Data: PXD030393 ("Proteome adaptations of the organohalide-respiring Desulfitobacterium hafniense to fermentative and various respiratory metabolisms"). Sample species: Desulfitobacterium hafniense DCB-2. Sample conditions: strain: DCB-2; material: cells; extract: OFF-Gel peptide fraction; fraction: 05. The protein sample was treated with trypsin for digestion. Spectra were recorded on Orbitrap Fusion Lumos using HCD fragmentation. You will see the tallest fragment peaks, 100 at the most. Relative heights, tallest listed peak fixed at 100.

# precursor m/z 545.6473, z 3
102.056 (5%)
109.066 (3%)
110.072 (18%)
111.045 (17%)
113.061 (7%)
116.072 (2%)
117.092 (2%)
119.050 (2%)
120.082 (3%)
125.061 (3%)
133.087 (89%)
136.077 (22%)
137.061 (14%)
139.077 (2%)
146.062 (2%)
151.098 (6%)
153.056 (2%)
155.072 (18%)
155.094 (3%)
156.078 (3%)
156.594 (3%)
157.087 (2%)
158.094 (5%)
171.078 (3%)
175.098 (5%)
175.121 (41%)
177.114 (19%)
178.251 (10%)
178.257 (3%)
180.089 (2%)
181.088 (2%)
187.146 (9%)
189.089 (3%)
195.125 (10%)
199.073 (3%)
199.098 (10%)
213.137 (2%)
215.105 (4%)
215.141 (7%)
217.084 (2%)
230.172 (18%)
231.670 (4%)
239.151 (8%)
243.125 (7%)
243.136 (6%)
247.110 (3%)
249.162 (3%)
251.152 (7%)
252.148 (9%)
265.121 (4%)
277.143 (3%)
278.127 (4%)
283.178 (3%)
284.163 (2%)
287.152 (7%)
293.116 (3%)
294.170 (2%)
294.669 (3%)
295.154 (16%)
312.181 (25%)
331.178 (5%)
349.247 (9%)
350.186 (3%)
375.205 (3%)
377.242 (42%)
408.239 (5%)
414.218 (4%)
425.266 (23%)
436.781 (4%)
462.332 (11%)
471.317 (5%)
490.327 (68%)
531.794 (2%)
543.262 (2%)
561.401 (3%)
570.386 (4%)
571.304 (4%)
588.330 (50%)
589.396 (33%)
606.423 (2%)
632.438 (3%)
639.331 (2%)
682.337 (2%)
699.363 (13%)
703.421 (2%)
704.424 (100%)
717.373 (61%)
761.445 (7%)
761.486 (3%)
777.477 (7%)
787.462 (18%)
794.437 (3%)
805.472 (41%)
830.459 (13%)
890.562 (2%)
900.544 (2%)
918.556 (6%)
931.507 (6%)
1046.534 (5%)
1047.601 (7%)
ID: (+229.16)-FIVDTLEYLHR (prob. 99%)
Modifications: a TMT 6/10/11-plex tag on the N-terminus
Share of listed intensity explained: 69%
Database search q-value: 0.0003
Protein match: DegV family protein (Dhaf_2801, B8FXA6)
Position in protein: 159-169
Organism: Desulfitobacterium hafniense
Residues whose order the peaks leave open: none
Annotation: y1+ at 175.121 | y2+ at 312.181 | y2++ at 156.594 | y3+ at 425.266 | y3++ at 213.137 | y4+ at 588.330 | y4++ at 294.669 | y5+ at 717.373 | y6+ at 830.459 | y7+ at 931.507 | y8+ at 1046.534 | b1+ at 377.242 | b2+ at 490.327 | b3+ at 589.396 | b4+ at 704.424 | b5+ at 805.472 | b6+ at 918.556 | b7+ at 1047.601 | y1-NH3+ at 158.094 | y2-H2O+ at 294.170 | y2-NH3+ at 295.154 | y3-NH3+ at 408.239 | y4-NH3+ at 571.304 | y5-H2O+ at 699.363 | y5-H2O++ at 350.186 | b5-H2O+ at 787.462 | b6-H2O+ at 900.544 | a1+ at 349.247 | a2+ at 462.332 | a3+ at 561.401 | a5+ at 777.477 | a6+ at 890.562 | int. TL-CO at 187.146 | int. DT-CO at 189.089 | int. DT-H2O at 199.073 | int. VD at 215.105 | int. TL at 215.141 | int. DT at 217.084 | int. LE at 243.136 | int. LH at 251.152 | int. EY-CO at 265.121 | int. EY at 293.116 | int. YLH at 414.218 | int. EYLH at 543.262 | immonium E at 102.056 | immonium H at 110.072 | immonium F at 120.082 | immonium Y at 136.077 | tag ion at 230.172